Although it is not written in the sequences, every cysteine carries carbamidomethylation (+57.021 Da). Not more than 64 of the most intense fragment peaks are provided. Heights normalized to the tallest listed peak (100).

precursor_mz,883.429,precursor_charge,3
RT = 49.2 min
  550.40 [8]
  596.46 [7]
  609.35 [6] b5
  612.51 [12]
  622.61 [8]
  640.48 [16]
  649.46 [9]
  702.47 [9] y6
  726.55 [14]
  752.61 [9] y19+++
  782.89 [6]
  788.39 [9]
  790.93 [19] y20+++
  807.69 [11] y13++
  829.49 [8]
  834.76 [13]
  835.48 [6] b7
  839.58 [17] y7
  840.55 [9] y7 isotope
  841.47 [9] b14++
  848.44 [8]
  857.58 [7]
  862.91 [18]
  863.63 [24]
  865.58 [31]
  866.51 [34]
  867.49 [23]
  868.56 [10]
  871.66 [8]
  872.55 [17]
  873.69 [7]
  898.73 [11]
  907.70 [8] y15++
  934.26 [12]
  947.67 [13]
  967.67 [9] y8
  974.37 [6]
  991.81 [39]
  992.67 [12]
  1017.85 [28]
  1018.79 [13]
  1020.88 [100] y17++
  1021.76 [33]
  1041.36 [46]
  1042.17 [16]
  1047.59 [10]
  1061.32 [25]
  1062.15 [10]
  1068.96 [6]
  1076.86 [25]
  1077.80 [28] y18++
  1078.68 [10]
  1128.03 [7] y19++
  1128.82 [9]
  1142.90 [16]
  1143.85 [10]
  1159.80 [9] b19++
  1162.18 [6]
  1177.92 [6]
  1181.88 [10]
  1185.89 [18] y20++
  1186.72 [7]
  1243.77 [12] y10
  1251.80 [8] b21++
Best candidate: YDDTNPEAEKLEYIQHIEEIAK
Estimated confidence: high, 99%
Mods: none
Chemical formula: C117H178N28O42
Intensity explained: 30%
From protein: glutamine--tRNA ligase (CHLRE_14g614900v5, A0A2K3CXL9)
Measured neutral mass: 2647.265 Da
Stretches of unproven order: Y1-D2, P6-E7, A8-E9, K10-E12, Y13-I14, I17-E19, I20-A21

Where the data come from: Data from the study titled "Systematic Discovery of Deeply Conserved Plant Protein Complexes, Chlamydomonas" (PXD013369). This one is from Chlamydomonas reinhardtii. Sample conditions: run type: fraction series; material: whole cells; fraction: 50. The peptides result from digestion with trypsin. Fragmentation technique: CID. Expect fragment mass errors of up to 0.5 m/z.